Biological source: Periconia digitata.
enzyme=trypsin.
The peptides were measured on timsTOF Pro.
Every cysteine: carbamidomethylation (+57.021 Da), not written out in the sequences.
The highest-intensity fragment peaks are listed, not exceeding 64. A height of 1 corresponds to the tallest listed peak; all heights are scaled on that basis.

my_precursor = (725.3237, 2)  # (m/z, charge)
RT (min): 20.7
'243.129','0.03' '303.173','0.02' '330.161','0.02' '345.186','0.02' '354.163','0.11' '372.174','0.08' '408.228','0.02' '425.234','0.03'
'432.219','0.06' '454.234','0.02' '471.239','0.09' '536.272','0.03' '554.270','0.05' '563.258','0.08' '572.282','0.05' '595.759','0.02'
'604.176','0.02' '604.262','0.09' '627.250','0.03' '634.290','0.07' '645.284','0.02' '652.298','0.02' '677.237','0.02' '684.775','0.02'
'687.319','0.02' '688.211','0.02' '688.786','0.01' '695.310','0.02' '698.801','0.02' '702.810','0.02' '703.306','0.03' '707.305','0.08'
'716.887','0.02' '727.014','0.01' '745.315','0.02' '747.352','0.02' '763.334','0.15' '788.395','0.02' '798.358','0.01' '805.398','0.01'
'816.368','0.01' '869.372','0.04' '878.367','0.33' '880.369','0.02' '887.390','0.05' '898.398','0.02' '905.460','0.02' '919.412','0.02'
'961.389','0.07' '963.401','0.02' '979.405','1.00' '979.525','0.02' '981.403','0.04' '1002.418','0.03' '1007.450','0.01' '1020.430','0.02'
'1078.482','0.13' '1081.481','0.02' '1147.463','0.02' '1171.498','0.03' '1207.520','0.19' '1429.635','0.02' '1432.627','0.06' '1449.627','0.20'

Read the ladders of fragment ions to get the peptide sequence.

Precursor m/z = 725.3237, charge = 2+, neutral mass = 1448.633 Da.

Reading from the C-terminal end, the y series starts at water plus a proton (19.018):
y2 303.173: +284.155 = a mass that would fit Q + R
y3 432.219: +129.046 = E
y4 563.258: +131.039 = M
y5 634.290: +71.032 = A
y6 763.334: +129.044 = E
y7 878.367: +115.033 = D
y8 979.405: +101.038 = T
y9 1078.482: +99.077 = V
y10 1207.520: +129.038 = E
From the last y ion to the intact peptide (MH+): 242.12 = a mass that would fit E + L/I, or K + N, or N + Q

b series (read from the N-terminus; start 1.007, a proton):
b2 243.129: +242.122 = a mass that would fit E + L/I, or K + N
b3 372.174: +129.045 = E
b4 471.239: +99.065 = V
b5 572.282: +101.043 = T
b6 687.319: +115.037 = D
b7 816.368: +129.049 = E
b8 887.390: +71.022 = A
b10 1147.463: +260.073 = a mass that would fit E + M
From the final b ion to the full peptide (MH+, water subtracted): 284.17 = a mass that would fit Q + R

Partial sequence: [gap 242.122]EVTDEAME[gap 284.155].

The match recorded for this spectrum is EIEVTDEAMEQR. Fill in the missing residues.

EI accounts for the 242.122 gap (calc. 242.127).
QR accounts for the 284.155 gap (calc. 284.160).
Total: 1448.645 Da calculated, 1448.633 Da from the precursor.

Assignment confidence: 99%
Peak annotations:
* 243.129 = b2
* 303.173 = y2
* 330.161 = int(EVT)
* 354.163 = b3-H2O
* 372.174 = b3
* 432.219 = y3
* 471.239 = b4
* 554.270 = b5-H2O
* 563.258 = y4
* 572.282 = b5
* 595.759 = y10-NH3++
* 604.262 = y10++
* 634.290 = y5
* 652.298 = y11-NH3++
* 687.319 = b6
* 745.315 = y6-H2O
* 763.334 = y6
* 798.358 = b7-H2O
* 816.368 = b7
* 869.372 = b8-H2O
* 878.367 = y7
* 887.390 = b8
* 961.389 = y8-H2O
* 979.405 = y8
* 1078.482 = y9
* 1147.463 = b10
* 1207.520 = y10